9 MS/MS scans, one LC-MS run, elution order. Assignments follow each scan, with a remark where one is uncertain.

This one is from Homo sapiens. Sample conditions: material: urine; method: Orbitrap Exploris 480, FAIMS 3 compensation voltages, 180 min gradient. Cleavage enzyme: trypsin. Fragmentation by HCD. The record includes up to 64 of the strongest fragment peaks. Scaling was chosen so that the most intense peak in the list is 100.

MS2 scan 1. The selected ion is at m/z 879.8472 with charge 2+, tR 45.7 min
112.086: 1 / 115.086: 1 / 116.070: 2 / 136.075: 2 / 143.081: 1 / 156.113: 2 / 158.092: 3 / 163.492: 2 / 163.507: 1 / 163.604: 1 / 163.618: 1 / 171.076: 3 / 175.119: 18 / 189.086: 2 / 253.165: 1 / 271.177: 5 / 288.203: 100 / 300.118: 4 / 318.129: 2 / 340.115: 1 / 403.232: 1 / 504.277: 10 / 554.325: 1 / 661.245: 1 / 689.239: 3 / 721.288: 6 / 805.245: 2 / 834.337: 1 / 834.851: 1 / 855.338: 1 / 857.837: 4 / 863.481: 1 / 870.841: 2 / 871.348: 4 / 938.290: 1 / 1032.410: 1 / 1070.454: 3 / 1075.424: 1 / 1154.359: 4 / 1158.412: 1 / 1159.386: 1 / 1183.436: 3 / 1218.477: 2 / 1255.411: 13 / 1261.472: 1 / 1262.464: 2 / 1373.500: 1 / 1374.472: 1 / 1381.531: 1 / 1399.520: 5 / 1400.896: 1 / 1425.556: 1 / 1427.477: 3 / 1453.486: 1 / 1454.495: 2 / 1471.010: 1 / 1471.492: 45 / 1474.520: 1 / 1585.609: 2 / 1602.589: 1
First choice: STEYGEGYAC[Carbamidomethyl]DTDLR + a sodium ion in place of a proton (+21.982 Da) (site open)
ID confidence: highly likely, 90%
Could also be: none
Fragment ions:
112.086: 1 R-NH3 immonium / 115.086: 1 unassigned / 116.070: 2 unassigned / 136.075: 2 Y immonium / 143.081: 1 unassigned / 156.113: 2 unassigned / 158.092: 3 y1-NH3+ / 163.492: 2 unassigned / 163.507: 1 unassigned / 163.604: 1 unassigned / 163.618: 1 unassigned / 171.076: 3 b2-H2O+ / 175.119: 18 y1+ / 189.086: 2 b2+ / 253.165: 1 unassigned / 271.177: 5 y2-NH3+ / 288.203: 100 y2+ / 300.118: 4 b3-H2O+ / 318.129: 2 b3+ / 340.115: 1 unassigned / 403.232: 1 y3+ / 504.277: 10 y4+ / 554.325: 1 unassigned / 661.245: 1 a6+ / 689.239: 3 b6+ / 721.288: 6 y12++ / 805.245: 2 unassigned / 834.337: 1 unassigned / 834.851: 1 unassigned / 855.338: 1 unassigned / 857.837: 4 unassigned / 863.481: 1 unassigned / 870.841: 2 precursor-H2O++ / 871.348: 4 precursor-H2O++ M+1 / 938.290: 1 unassigned / 1032.410: 1 unassigned / 1070.454: 3 y9+ / 1075.424: 1 unassigned / 1154.359: 4 unassigned / 1158.412: 1 unassigned / 1159.386: 1 unassigned / 1183.436: 3 unassigned / 1218.477: 2 unassigned / 1255.411: 13 b11+ / 1261.472: 1 y11-NH3+ / 1262.464: 2 unassigned / 1373.500: 1 unassigned / 1374.472: 1 unassigned / 1381.531: 1 unassigned / 1399.520: 5 unassigned / 1400.896: 1 unassigned / 1425.556: 1 unassigned / 1427.477: 3 unassigned / 1453.486: 1 b13-H2O+ / 1454.495: 2 b13-H2O+ M+1 / 1471.010: 1 unassigned / 1471.492: 45 b13+ / 1474.520: 1 unassigned / 1585.609: 2 unassigned / 1602.589: 1 unassigned

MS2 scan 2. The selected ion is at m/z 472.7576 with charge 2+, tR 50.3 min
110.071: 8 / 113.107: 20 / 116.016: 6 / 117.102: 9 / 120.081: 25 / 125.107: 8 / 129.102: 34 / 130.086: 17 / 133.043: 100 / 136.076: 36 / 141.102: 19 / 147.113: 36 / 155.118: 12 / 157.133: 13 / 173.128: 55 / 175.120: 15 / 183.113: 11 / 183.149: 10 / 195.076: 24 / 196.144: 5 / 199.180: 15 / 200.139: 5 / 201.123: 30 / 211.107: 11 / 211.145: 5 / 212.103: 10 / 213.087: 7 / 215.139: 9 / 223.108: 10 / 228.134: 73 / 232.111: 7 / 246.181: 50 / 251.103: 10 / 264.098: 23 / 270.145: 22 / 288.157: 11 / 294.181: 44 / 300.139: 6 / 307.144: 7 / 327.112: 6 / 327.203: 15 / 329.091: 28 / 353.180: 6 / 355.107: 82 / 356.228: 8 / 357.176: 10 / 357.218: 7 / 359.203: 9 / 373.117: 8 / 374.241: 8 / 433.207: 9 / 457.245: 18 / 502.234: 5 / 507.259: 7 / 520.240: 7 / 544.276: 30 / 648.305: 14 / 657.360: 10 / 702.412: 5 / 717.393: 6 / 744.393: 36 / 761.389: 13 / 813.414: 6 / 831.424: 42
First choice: LSSLSYFK
ID confidence: almost certain, 99%
Could also be: none
Fragment ions:
110.071: 8 unassigned / 113.107: 20 unassigned / 116.016: 6 unassigned / 117.102: 9 unassigned / 120.081: 25 F immonium / 125.107: 8 unassigned / 129.102: 34 y1-H2O+ / 130.086: 17 y1-NH3+ / 133.043: 100 unassigned / 136.076: 36 Y immonium / 141.102: 19 unassigned / 147.113: 36 y1+ / 155.118: 12 unassigned / 157.133: 13 unassigned / 173.128: 55 a2+ / 175.120: 15 unassigned / 183.113: 11 b2-H2O+ / 183.149: 10 unassigned / 195.076: 24 unassigned / 196.144: 5 unassigned / 199.180: 15 unassigned / 200.139: 5 unassigned / 201.123: 30 b2+ / 211.107: 11 unassigned / 211.145: 5 unassigned / 212.103: 10 unassigned / 213.087: 7 unassigned / 215.139: 9 unassigned / 223.108: 10 unassigned / 228.134: 73 unassigned / 232.111: 7 unassigned / 246.181: 50 unassigned / 251.103: 10 unassigned / 264.098: 23 unassigned / 270.145: 22 b3-H2O+ / 288.157: 11 b3+ / 294.181: 44 y2+ / 300.139: 6 unassigned / 307.144: 7 unassigned / 327.112: 6 unassigned / 327.203: 15 unassigned / 329.091: 28 unassigned / 353.180: 6 unassigned / 355.107: 82 unassigned / 356.228: 8 unassigned / 357.176: 10 unassigned / 357.218: 7 unassigned / 359.203: 9 unassigned / 373.117: 8 unassigned / 374.241: 8 unassigned / 433.207: 9 unassigned / 457.245: 18 y3+ / 502.234: 5 unassigned / 507.259: 7 unassigned / 520.240: 7 unassigned / 544.276: 30 y4+ / 648.305: 14 unassigned / 657.360: 10 y5+ / 702.412: 5 unassigned / 717.393: 6 unassigned / 744.393: 36 y6+ / 761.389: 13 unassigned / 813.414: 6 y7-H2O+ / 831.424: 42 y7+

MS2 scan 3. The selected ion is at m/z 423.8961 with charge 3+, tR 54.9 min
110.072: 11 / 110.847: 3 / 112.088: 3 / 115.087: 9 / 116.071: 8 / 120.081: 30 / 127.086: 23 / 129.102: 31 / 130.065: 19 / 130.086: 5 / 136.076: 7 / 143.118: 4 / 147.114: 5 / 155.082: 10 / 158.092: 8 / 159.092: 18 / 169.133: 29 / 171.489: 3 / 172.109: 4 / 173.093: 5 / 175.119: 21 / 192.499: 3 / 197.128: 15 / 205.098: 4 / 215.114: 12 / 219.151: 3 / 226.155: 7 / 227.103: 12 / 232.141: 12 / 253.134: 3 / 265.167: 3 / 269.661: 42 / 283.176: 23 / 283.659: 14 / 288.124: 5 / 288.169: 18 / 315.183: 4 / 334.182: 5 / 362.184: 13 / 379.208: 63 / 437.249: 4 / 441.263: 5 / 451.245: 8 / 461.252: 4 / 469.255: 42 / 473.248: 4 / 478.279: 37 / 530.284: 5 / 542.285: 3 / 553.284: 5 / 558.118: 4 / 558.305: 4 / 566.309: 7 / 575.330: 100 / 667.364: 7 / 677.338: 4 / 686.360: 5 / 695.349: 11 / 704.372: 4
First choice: GPKWPEPVFGR
ID confidence: almost certain, 99%
Could also be: none
Fragment ions:
110.072: 11 unassigned / 110.847: 3 unassigned / 112.088: 3 R-NH3 immonium / 115.087: 9 unassigned / 116.071: 8 unassigned / 120.081: 30 F immonium / 127.086: 23 a2+ / 129.102: 31 unassigned / 130.065: 19 unassigned / 130.086: 5 unassigned / 136.076: 7 unassigned / 143.118: 4 unassigned / 147.114: 5 unassigned / 155.082: 10 b2+ / 158.092: 8 y1-NH3+ / 159.092: 18 W immonium / 169.133: 29 internal PV-CO / 171.489: 3 unassigned / 172.109: 4 unassigned / 173.093: 5 unassigned / 175.119: 21 y1+ / 192.499: 3 unassigned / 197.128: 15 internal PV / 205.098: 4 internal FG / 215.114: 12 y2-NH3+ / 219.151: 3 unassigned / 226.155: 7 internal PK / 227.103: 12 internal PE / 232.141: 12 y2+ / 253.134: 3 unassigned / 265.167: 3 b3-H2O+ / 269.661: 42 unassigned / 283.176: 23 b3+ / 283.659: 14 b5++ / 288.124: 5 unassigned / 288.169: 18 y5++ / 315.183: 4 internal KW / 334.182: 5 unassigned / 362.184: 13 y3-NH3+ / 379.208: 63 y3+ / 437.249: 4 unassigned / 441.263: 5 a4+ / 451.245: 8 b4-H2O+ / 461.252: 4 y4-NH3+ / 469.255: 42 b4+ / 473.248: 4 unassigned / 478.279: 37 y4+ / 530.284: 5 unassigned / 542.285: 3 unassigned / 553.284: 5 unassigned / 558.118: 4 unassigned / 558.305: 4 y9++ / 566.309: 7 b5+ / 575.330: 100 y5+ / 667.364: 7 unassigned / 677.338: 4 b6-H2O+ / 686.360: 5 y6-H2O+ / 695.349: 11 b6+ / 704.372: 4 y6+

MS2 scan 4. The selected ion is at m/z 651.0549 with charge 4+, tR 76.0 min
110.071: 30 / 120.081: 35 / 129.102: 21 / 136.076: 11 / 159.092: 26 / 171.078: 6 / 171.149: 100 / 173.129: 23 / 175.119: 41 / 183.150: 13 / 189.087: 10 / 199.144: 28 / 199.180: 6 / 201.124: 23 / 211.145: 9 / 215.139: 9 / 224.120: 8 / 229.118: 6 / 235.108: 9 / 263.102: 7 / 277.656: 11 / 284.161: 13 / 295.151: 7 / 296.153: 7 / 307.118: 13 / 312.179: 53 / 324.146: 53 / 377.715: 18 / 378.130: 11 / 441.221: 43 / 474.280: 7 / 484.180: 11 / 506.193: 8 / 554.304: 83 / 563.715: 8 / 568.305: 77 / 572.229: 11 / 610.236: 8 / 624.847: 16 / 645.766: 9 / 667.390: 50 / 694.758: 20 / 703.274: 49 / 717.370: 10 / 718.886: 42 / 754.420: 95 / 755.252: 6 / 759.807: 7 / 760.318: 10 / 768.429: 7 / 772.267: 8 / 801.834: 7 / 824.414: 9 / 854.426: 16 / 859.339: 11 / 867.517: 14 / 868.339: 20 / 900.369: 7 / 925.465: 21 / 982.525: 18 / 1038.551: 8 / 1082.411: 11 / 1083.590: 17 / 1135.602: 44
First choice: WHC[Carbamidomethyl]QC[Carbamidomethyl]KQDFN[Deamidated]ITDISLLEHR
ID confidence: highly likely, 90%
Could also be: none
Fragment ions:
110.071: 30 H immonium / 120.081: 35 F immonium / 129.102: 21 unassigned / 136.076: 11 unassigned / 159.092: 26 W immonium / 171.078: 6 unassigned / 171.149: 100 unassigned / 173.129: 23 internal IS-CO / 175.119: 41 y1+ / 183.150: 13 unassigned / 189.087: 10 unassigned / 199.144: 28 unassigned / 199.180: 6 unassigned / 201.124: 23 internal IS / 211.145: 9 unassigned / 215.139: 9 internal IT / 224.120: 8 unassigned / 229.118: 6 internal N[Deamidated]I / 235.108: 9 internal DF-CO / 263.102: 7 internal DF / 277.656: 11 y4++ / 284.161: 13 unassigned / 295.151: 7 y2-NH3+ / 296.153: 7 a2+ / 307.118: 13 unassigned / 312.179: 53 y2+ / 324.146: 53 b2+ / 377.715: 18 y6++ / 378.130: 11 b5-NH3++ / 441.221: 43 y3+ / 474.280: 7 unassigned / 484.180: 11 b3+ / 506.193: 8 b7-NH3++ / 554.304: 83 y4+ / 563.715: 8 b8-NH3++ / 568.305: 77 unassigned / 572.229: 11 b8++ / 610.236: 8 unassigned / 624.847: 16 unassigned / 645.766: 9 b9++ / 667.390: 50 y5+ / 694.758: 20 b10-NH3++ / 703.274: 49 b10++ / 717.370: 10 unassigned / 718.886: 42 unassigned / 754.420: 95 y6+ / 755.252: 6 b5-NH3+ / 759.807: 7 b11++ / 760.318: 10 unassigned / 768.429: 7 unassigned / 772.267: 8 b5+ / 801.834: 7 b12-NH3++ / 824.414: 9 unassigned / 854.426: 16 unassigned / 859.339: 11 b13-NH3++ / 867.517: 14 y7+ / 868.339: 20 unassigned / 900.369: 7 b6+ / 925.465: 21 unassigned / 982.525: 18 y8+ / 1038.551: 8 unassigned / 1082.411: 11 unassigned / 1083.590: 17 y9+ / 1135.602: 44 unassigned

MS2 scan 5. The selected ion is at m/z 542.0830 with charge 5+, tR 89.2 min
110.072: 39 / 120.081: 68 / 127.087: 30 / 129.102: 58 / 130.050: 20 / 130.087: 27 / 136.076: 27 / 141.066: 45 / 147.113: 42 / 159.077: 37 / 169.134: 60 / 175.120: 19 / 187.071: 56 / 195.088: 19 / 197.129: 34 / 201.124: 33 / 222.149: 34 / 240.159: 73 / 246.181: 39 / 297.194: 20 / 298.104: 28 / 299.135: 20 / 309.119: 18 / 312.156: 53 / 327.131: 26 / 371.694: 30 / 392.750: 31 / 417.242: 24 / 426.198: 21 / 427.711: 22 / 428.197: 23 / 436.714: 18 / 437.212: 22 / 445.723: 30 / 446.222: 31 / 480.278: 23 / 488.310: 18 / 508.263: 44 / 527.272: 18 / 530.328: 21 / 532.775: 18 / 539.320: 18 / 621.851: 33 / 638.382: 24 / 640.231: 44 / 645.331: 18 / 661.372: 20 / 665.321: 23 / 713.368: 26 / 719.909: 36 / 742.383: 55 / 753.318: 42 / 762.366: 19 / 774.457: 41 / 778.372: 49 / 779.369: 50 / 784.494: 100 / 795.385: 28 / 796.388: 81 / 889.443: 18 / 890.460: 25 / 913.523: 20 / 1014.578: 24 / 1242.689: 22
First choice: ADGTVNQIEGEATPVN[Ammonia-loss]LTEPAKLEVK
ID confidence: less likely, 15%
Could also be: ADGTVN[Ammonia-loss]QIEGEATPVNLTEPAKLEVK - less likely, 15%; ADGTVNQ[Ammonia-loss]IEGEATPVNLTEPAKLEVK - less likely, 5%
Fragment ions (best match):
110.072: 39 unassigned / 120.081: 68 unassigned / 127.087: 30 unassigned / 129.102: 58 y1-H2O+ / 130.050: 20 unassigned / 130.087: 27 y1-NH3+ / 136.076: 27 unassigned / 141.066: 45 unassigned / 147.113: 42 y1+ / 159.077: 37 a2+ / 169.134: 60 unassigned / 175.120: 19 unassigned / 187.071: 56 b2+ / 195.088: 19 unassigned / 197.129: 34 unassigned / 201.124: 33 unassigned / 222.149: 34 unassigned / 240.159: 73 unassigned / 246.181: 39 y2+ / 297.194: 20 internal PAK / 298.104: 28 unassigned / 299.135: 20 unassigned / 309.119: 18 unassigned / 312.156: 53 internal N[Ammonia-loss]LT / 327.131: 26 b4-H2O+ / 371.694: 30 unassigned / 392.750: 31 y7++ / 417.242: 24 unassigned / 426.198: 21 b5-H2O+ / 427.711: 22 unassigned / 428.197: 23 unassigned / 436.714: 18 unassigned / 437.212: 22 unassigned / 445.723: 30 unassigned / 446.222: 31 unassigned / 480.278: 23 unassigned / 488.310: 18 y4+ / 508.263: 44 unassigned / 527.272: 18 unassigned / 530.328: 21 unassigned / 532.775: 18 unassigned / 539.320: 18 internal PAKLE / 621.851: 33 unassigned / 638.382: 24 internal PAKLEV / 640.231: 44 unassigned / 645.331: 18 unassigned / 661.372: 20 unassigned / 665.321: 23 unassigned / 713.368: 26 unassigned / 719.909: 36 unassigned / 742.383: 55 unassigned / 753.318: 42 unassigned / 762.366: 19 unassigned / 774.457: 41 unassigned / 778.372: 49 unassigned / 779.369: 50 unassigned / 784.494: 100 y7+ / 795.385: 28 unassigned / 796.388: 81 unassigned / 889.443: 18 unassigned / 890.460: 25 unassigned / 913.523: 20 unassigned / 1014.578: 24 y9+ / 1242.689: 22 unassigned

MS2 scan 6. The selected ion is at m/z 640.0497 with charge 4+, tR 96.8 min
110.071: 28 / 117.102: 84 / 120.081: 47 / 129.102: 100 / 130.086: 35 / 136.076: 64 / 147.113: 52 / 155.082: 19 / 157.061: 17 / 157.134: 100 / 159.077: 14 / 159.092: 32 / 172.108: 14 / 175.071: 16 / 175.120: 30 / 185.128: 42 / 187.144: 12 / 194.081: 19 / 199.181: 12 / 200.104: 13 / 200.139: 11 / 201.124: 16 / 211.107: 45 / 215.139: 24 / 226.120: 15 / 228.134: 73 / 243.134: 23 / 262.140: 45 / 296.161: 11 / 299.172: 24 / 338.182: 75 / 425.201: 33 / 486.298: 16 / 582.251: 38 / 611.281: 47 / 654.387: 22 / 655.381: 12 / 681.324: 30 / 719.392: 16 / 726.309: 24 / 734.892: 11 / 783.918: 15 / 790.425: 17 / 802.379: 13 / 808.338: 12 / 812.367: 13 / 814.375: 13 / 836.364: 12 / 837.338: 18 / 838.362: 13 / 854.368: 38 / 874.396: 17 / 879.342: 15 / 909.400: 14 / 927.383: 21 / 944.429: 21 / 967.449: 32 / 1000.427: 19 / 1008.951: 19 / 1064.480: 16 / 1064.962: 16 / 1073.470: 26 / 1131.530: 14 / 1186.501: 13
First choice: VQALEEANNDLENKIQDWYDK + a sodium ion in place of a proton (+21.982 Da) (site open)
ID confidence: highly likely, 90%
Could also be: none
Fragment ions:
110.071: 28 unassigned / 117.102: 84 unassigned / 120.081: 47 unassigned / 129.102: 100 y1-H2O+ / 130.086: 35 y1-NH3+ / 136.076: 64 Y immonium / 147.113: 52 y1+ / 155.082: 19 unassigned / 157.061: 17 unassigned / 157.134: 100 unassigned / 159.077: 14 unassigned / 159.092: 32 W immonium / 172.108: 14 unassigned / 175.071: 16 unassigned / 175.120: 30 unassigned / 185.128: 42 unassigned / 187.144: 12 unassigned / 194.081: 19 unassigned / 199.181: 12 unassigned / 200.104: 13 unassigned / 200.139: 11 a2+ / 201.124: 16 unassigned / 211.107: 45 b2-NH3+ / 215.139: 24 unassigned / 226.120: 15 unassigned / 228.134: 73 b2+ / 243.134: 23 unassigned / 262.140: 45 y2+ / 296.161: 11 unassigned / 299.172: 24 b3+ / 338.182: 75 unassigned / 425.201: 33 y3+ / 486.298: 16 unassigned / 582.251: 38 unassigned / 611.281: 47 y4+ / 654.387: 22 unassigned / 655.381: 12 unassigned / 681.324: 30 unassigned / 719.392: 16 unassigned / 726.309: 24 y5+ / 734.892: 11 unassigned / 783.918: 15 unassigned / 790.425: 17 unassigned / 802.379: 13 unassigned / 808.338: 12 unassigned / 812.367: 13 unassigned / 814.375: 13 unassigned / 836.364: 12 y6-H2O+ / 837.338: 18 y6-NH3+ / 838.362: 13 unassigned / 854.368: 38 y6+ / 874.396: 17 unassigned / 879.342: 15 unassigned / 909.400: 14 unassigned / 927.383: 21 unassigned / 944.429: 21 y15++ / 967.449: 32 y7+ / 1000.427: 19 y16-NH3++ / 1008.951: 19 y16++ / 1064.480: 16 unassigned / 1064.962: 16 y17-NH3++ / 1073.470: 26 y17++ / 1131.530: 14 unassigned / 1186.501: 13 unassigned

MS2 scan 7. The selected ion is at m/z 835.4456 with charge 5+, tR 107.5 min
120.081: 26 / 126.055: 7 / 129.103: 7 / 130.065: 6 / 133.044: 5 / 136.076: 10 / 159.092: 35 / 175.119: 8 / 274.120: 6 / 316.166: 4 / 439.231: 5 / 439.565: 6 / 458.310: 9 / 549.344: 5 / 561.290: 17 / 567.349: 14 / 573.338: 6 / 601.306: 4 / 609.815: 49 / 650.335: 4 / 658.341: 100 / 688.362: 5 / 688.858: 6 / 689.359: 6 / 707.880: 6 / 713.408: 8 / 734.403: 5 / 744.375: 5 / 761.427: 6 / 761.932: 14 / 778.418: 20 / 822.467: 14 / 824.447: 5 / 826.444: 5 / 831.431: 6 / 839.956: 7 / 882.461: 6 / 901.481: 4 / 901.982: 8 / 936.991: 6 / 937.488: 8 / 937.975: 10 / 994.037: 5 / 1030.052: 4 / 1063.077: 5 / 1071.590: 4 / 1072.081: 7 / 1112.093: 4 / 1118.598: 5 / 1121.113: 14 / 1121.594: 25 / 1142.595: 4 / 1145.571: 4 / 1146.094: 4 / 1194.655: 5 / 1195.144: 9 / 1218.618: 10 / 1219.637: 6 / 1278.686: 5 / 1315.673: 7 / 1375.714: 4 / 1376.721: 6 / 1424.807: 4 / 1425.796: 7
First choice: LPEKVPSAPPQEVTLKPGNGTVFVSWVPPPAENHN[Deamidated]GIIR
ID confidence: highly likely, 90%
Could also be: none
Fragment ions:
120.081: 26 F immonium / 126.055: 7 unassigned / 129.103: 7 unassigned / 130.065: 6 unassigned / 133.044: 5 unassigned / 136.076: 10 unassigned / 159.092: 35 W immonium / 175.119: 8 y1+ / 274.120: 6 internal SW / 316.166: 4 unassigned / 439.231: 5 y12+++ / 439.565: 6 y12+++ M+1 / 458.310: 9 y4+ / 549.344: 5 b5-H2O+ / 561.290: 17 y10++ / 567.349: 14 b5+ / 573.338: 6 y5+ / 601.306: 4 y11-NH3++ / 609.815: 49 y11++ / 650.335: 4 unassigned / 658.341: 100 y12++ / 688.362: 5 unassigned / 688.858: 6 unassigned / 689.359: 6 unassigned / 707.880: 6 y13++ / 713.408: 8 unassigned / 734.403: 5 b7-NH3+ / 744.375: 5 unassigned / 761.427: 6 unassigned / 761.932: 14 unassigned / 778.418: 20 unassigned / 822.467: 14 b8+ / 824.447: 5 y7+ / 826.444: 5 unassigned / 831.431: 6 unassigned / 839.956: 7 unassigned / 882.461: 6 unassigned / 901.481: 4 unassigned / 901.982: 8 unassigned / 936.991: 6 unassigned / 937.488: 8 unassigned / 937.975: 10 unassigned / 994.037: 5 unassigned / 1030.052: 4 unassigned / 1063.077: 5 unassigned / 1071.590: 4 unassigned / 1072.081: 7 unassigned / 1112.093: 4 b22-NH3++ / 1118.598: 5 unassigned / 1121.113: 14 unassigned / 1121.594: 25 unassigned / 1142.595: 4 unassigned / 1145.571: 4 unassigned / 1146.094: 4 unassigned / 1194.655: 5 unassigned / 1195.144: 9 unassigned / 1218.618: 10 y11+ / 1219.637: 6 unassigned / 1278.686: 5 y36+++ / 1315.673: 7 y12+ / 1375.714: 4 unassigned / 1376.721: 6 unassigned / 1424.807: 4 unassigned / 1425.796: 7 unassigned

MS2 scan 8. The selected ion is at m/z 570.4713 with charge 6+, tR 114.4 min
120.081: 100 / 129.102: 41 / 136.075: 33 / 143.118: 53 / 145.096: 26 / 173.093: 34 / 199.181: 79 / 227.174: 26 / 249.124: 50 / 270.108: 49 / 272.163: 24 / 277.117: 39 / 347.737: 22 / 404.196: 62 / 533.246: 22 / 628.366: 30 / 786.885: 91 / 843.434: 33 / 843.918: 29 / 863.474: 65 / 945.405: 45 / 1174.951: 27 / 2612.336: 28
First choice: IIEGEPNLKVPGN[Deamidated]VTAVLGETLKVPC[Carbamidomethyl]HFPC[Carbamidomethyl]K
ID confidence: less likely, 30%
Could also be: IIEGEPN[Deamidated]LKVPGNVTAVLGETLKVPC[Carbamidomethyl]HFPC[Carbamidomethyl]K - less likely, 30%
Fragment ions (best match):
120.081: 100 F immonium / 129.102: 41 y1-H2O+ / 136.075: 33 unassigned / 143.118: 53 unassigned / 145.096: 26 internal TA-CO / 173.093: 34 internal TA / 199.181: 79 a2+ / 227.174: 26 b2+ / 249.124: 50 unassigned / 270.108: 49 internal PGN[Deamidated] / 272.163: 24 unassigned / 277.117: 39 unassigned / 347.737: 22 unassigned / 404.196: 62 y3+ / 533.246: 22 unassigned / 628.366: 30 unassigned / 786.885: 91 y13++ / 843.434: 33 y14++ / 843.918: 29 unassigned / 863.474: 65 unassigned / 945.405: 45 y7+ / 1174.951: 27 unassigned / 2612.336: 28 unassigned

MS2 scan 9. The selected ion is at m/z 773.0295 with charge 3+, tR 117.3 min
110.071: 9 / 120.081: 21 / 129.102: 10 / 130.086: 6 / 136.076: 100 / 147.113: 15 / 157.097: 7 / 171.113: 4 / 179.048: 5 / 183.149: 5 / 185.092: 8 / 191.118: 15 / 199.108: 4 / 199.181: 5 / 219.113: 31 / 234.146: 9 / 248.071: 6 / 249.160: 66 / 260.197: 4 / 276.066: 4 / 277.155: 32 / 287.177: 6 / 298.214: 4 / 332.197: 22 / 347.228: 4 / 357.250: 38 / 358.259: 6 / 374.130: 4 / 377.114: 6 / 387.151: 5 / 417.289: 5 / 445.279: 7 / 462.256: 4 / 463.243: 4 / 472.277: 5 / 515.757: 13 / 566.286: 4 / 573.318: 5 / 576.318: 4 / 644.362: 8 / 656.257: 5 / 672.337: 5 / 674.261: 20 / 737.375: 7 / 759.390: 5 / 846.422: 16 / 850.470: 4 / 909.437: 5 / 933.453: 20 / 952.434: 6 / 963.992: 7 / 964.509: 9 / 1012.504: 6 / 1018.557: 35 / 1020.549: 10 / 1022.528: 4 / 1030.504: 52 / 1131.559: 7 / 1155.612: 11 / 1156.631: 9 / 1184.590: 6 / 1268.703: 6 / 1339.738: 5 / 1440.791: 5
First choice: FALLMTN[Deamidated]C[Carbamidomethyl]YATPSSN[Deamidated]ATDPLK
ID confidence: highly likely, 95%
Could also be: none
Fragment ions:
110.071: 9 unassigned / 120.081: 21 F immonium / 129.102: 10 y1-H2O+ / 130.086: 6 y1-NH3+ / 136.076: 100 Y immonium / 147.113: 15 y1+ / 157.097: 7 internal PS-CO / 171.113: 4 internal TP-CO / 179.048: 5 unassigned / 183.149: 5 unassigned / 185.092: 8 internal PS / 191.118: 15 a2+ / 199.108: 4 internal TP / 199.181: 5 unassigned / 219.113: 31 b2+ / 234.146: 9 unassigned / 248.071: 6 internal N[Deamidated]C[Carbamidomethyl]-CO / 249.160: 66 unassigned / 260.197: 4 y2+ / 276.066: 4 internal N[Deamidated]C[Carbamidomethyl] / 277.155: 32 unassigned / 287.177: 6 unassigned / 298.214: 4 internal ALL / 332.197: 22 b3+ / 347.228: 4 unassigned / 357.250: 38 y3+ / 358.259: 6 unassigned / 374.130: 4 unassigned / 377.114: 6 internal TN[Deamidated]C[Carbamidomethyl] / 387.151: 5 internal PSSN[Deamidated] / 417.289: 5 a4+ / 445.279: 7 b4+ / 462.256: 4 unassigned / 463.243: 4 unassigned / 472.277: 5 y4+ / 515.757: 13 y10++ / 566.286: 4 y11++ / 573.318: 5 unassigned / 576.318: 4 b5+ / 644.362: 8 y6+ / 656.257: 5 unassigned / 672.337: 5 unassigned / 674.261: 20 unassigned / 737.375: 7 unassigned / 759.390: 5 y7+ / 846.422: 16 y8+ / 850.470: 4 unassigned / 909.437: 5 unassigned / 933.453: 20 y9+ / 952.434: 6 b8+ / 963.992: 7 unassigned / 964.509: 9 unassigned / 1012.504: 6 y10-H2O+ / 1018.557: 35 unassigned / 1020.549: 10 unassigned / 1022.528: 4 unassigned / 1030.504: 52 y10+ / 1131.559: 7 y11+ / 1155.612: 11 unassigned / 1156.631: 9 unassigned / 1184.590: 6 y12-H2O+ / 1268.703: 6 unassigned / 1339.738: 5 unassigned / 1440.791: 5 unassigned